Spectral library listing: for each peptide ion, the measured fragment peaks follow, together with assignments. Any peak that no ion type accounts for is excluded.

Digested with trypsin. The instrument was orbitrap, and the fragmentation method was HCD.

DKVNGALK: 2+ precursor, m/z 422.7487
- {101.108, 2} imm. K
- {129.103, 100} y1-H2O
- {130.087, 21} y1-NH3
- {147.114, 28} y1
- {226.120, 14} b2-H2O
- {227.104, 4} b2-NH3
- {243.110, 12} NGA internal
- {244.130, 13} b2
- {260.198, 12} y2
- {271.142, 7} VNG internal
- {325.188, 4} b3-H2O
- {331.235, 2} y3
- {342.179, 7} VNGA internal
- {343.200, 5} b3
- {356.195, 4} NGAL internal
- {356.723, 3} y7-NH3++
- {365.237, 5} y7++
- {388.257, 7} y4
- {502.301, 18} y5
- {514.265, 4} b5
- {568.270, 2} b6-NH3
- {585.300, 3} b6
- {601.370, 27} y6
Confidence in the match: 99%

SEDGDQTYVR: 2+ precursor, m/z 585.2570
- {101.071, 3} imm. Q
- {102.055, 11} imm. E
- {112.087, 1} imm. R-NH3
- {136.076, 10} imm. Y
- {145.062, 2} DG-CO internal
- {158.093, 2} y1-NH3
- {173.057, 6} DG internal
- {175.120, 30} y1
- {189.088, 100} a2
- {199.073, 4} b2-H2O
- {212.104, 3} QT-H2O internal
- {216.098, 1} DQ-CO internal
- {217.083, 38} b2
- {227.067, 5} ED-H2O internal
- {230.115, 2} QT internal
- {235.146, 2} YV-CO internal
- {237.124, 1} TY-CO internal
- {244.094, 2} DQ internal
- {245.079, 4} ED internal
- {257.162, 5} y2-NH3
- {263.140, 1} YV internal
- {265.120, 3} TY internal
- {274.189, 10} y2
- {288.084, 5} DGD internal
- {301.115, 1} GDQ internal
- {314.099, 3} b3-H2O
- {324.678, 1} y5-H2O++
- {332.110, 7} b3
- {371.121, 1} b4-H2O
- {416.141, 3} DGDQ internal
- {420.226, 3} y3-NH3
- {437.253, 14} y3
- {486.147, 1} b5-H2O
- {504.157, 1} b5
- {521.277, 1} y4-NH3
- {538.300, 22} y4
- {648.352, 3} y5-H2O
- {649.334, 12} y5-NH3
- {666.360, 27} y5
- {781.388, 12} y6
- {820.392, 2} y7-H2O
- {821.384, 2} y7-NH3
- {838.409, 40} y7
- {935.428, 5} y8-H2O
- {953.437, 72} y8
- {1064.470, 5} y9-H2O
- {1082.488, 3} y9
Confidence in the match: 99%

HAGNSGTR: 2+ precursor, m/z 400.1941
- {110.071, 100} imm. H
- {112.087, 2} imm. R-NH3
- {158.092, 4} y1-NH3
- {175.119, 11} y1
- {181.109, 31} a2
- {209.104, 25} b2
- {248.115, 2} b3-H2O
- {259.140, 3} y2-NH3
- {316.161, 3} y3-NH3
- {333.187, 1} y3
- {391.190, 3} prec-H2O++
- {403.194, 3} y4-NH3
- {420.222, 3} y4
- {517.236, 1} y5-NH3
- {534.264, 3} y5
- {574.259, 2} y6-NH3
- {591.286, 37} y6
- {644.312, 2} y7-H2O
- {645.297, 3} y7-NH3
- {662.323, 58} y7
Confidence in the match: 99%

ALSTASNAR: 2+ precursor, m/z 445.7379
- {112.088, 2} imm. R-NH3
- {131.082, 1} AS-CO internal
- {145.098, 3} TA-CO internal
- {155.082, 3} TA-H2O internal
- {157.134, 91} a2
- {158.093, 4} y1-NH3
- {159.077, 3} AS internal
- {161.093, 6} ST-CO internal
- {171.077, 6} ST-H2O internal
- {173.093, 3} TA internal
- {173.129, 6} LS-CO internal
- {175.120, 18} y1
- {183.113, 2} LS-H2O internal
- {185.129, 27} b2
- {186.088, 2} NA internal
- {189.088, 5} ST internal
- {201.124, 8} LS internal
- {202.082, 2} SN internal
- {229.131, 5} y2-NH3
- {242.115, 5} STA-H2O internal
- {246.157, 5} y2
- {254.151, 4} b3-H2O
- {260.125, 2} STA internal
- {272.160, 3} b3
- {273.120, 3} ASN internal
- {301.155, 2} y6-H2O++
- {343.174, 5} y3-NH3
- {344.674, 2} y7-H2O++
- {355.199, 1} b4-H2O
- {360.200, 3} y3
- {430.205, 3} y4-NH3
- {501.240, 2} y5-NH3
- {518.270, 32} y5
- {601.311, 2} y6-H2O
- {619.318, 27} y6
- {688.341, 7} y7-H2O
- {689.330, 3} y7-NH3
- {706.351, 100} y7
- {819.435, 2} y8
Confidence in the match: 99%

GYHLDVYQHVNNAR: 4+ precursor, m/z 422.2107
- {101.071, 6} imm. Q
- {110.072, 68} imm. H
- {112.088, 2} imm. R-NH3
- {136.076, 100} imm. Y
- {158.093, 4} y1-NH3
- {175.120, 21} y1
- {193.098, 8} a2
- {201.125, 2} LD-CO internal
- {223.157, 5} HL-CO internal
- {229.117, 2} LD internal
- {246.158, 7} y2
- {251.152, 6} HL internal
- {266.128, 3} QH internal
- {273.138, 2} YH-CO internal
- {292.130, 4} YQ internal
- {293.636, 2} b5++
- {301.131, 10} YH internal
- {340.143, 10} b3-H2O
- {347.178, 3} y6-NH3++
- {355.690, 23} y6++
- {358.153, 25} b3
- {360.202, 5} y3
- {366.179, 14} HLD internal
- {411.210, 17} y7-NH3++
- {419.719, 3} y7++
- {429.190, 6} YQH internal
- {457.219, 4} y4-NH3
- {471.237, 4} b4
- {474.245, 29} y4
- {489.249, 2} y12+++
- {492.738, 2} y8-NH3++
- {501.252, 6} y8++
- {529.244, 5} YHLD internal
- {556.289, 3} y5-NH3
- {568.257, 2} b5-H2O
- {573.313, 38} y5
- {586.265, 28} b5
- {657.342, 2} a6
- {685.333, 4} b6
- {693.346, 4} y6-NH3
- {710.373, 25} y6
- {821.405, 4} y7-NH3
- {838.434, 3} y7
Confidence in the match: 99%

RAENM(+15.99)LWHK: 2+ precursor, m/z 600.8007
- {102.055, 5} imm. E
- {110.072, 100} imm. H
- {112.087, 4} imm. R-NH3
- {129.103, 34} y1-H2O
- {130.087, 12} y1-NH3
- {147.113, 19} y1
- {159.092, 21} imm. W
- {266.163, 9} y2-H2O
- {284.173, 20} y2
- {309.639, 7} b5++
- {470.257, 3} y3
- {554.274, 3} b5-CH4SO
- {568.804, 15} prec-CH4SO++
- {618.268, 5} b5
- {667.356, 9} b6-CH4SO
- {703.357, 7} a6
- {731.353, 10} b6
- {853.436, 17} b7-CH4SO
- {889.435, 9} a7
- {917.435, 9} b7
- {990.493, 3} b8-CH4SO
Confidence in the match: 95%